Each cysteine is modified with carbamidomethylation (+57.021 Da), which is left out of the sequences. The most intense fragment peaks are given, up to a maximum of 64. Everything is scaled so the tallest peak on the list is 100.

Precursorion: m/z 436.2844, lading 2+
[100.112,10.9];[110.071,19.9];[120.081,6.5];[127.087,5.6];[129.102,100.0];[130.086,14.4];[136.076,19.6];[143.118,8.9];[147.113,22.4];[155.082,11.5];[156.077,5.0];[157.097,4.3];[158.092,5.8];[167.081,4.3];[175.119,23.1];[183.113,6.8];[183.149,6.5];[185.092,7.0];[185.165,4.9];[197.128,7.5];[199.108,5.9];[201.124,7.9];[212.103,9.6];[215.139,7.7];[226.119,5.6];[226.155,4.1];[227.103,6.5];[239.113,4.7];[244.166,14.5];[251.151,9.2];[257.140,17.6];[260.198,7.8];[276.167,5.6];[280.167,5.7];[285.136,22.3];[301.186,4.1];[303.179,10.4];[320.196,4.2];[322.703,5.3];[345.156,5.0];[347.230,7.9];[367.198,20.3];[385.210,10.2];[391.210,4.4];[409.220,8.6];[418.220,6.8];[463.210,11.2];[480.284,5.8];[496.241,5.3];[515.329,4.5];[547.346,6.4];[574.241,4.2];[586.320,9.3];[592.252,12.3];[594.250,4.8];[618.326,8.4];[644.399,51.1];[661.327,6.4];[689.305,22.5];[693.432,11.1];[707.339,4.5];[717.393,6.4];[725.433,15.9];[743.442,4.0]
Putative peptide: VKPSISIK
P(correct): 99%
Modified residues: none
Calculated mass: 870.5539 Da
Mass error: +0.5 ppm
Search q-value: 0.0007
Protein match: Nuclear valosin-containing protein-like (Nvl, Q9DBY8)
Measured neutral mass: 870.554 Da
Residues whose order the peaks leave open: V1-K2, S4-I5
Fragment annotation:
mz,ion
129.102,y1-18
130.086,y1-17
147.113,y1
260.198,y2
322.703,y6^2
347.230,y3
547.346,y5
644.399,y6

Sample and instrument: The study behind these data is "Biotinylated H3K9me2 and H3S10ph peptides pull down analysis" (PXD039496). In terms of species, the sample is from Mus musculus. Recorded for this sample: strain: EGFP-SSC cell line; material: spermatogonial stem cell lysate; treatment: H3K9me2 peptide bait; time: 48 h differentiation co-culture; extract: biotin-streptavidin peptide pull-down, on-bead digest. The proteins had been digested by trypsin. Instrument | Orbitrap Fusion Lumos. Multiply charged fragments may be listed at their singly charged m/z, since the data were charge-deconvoluted.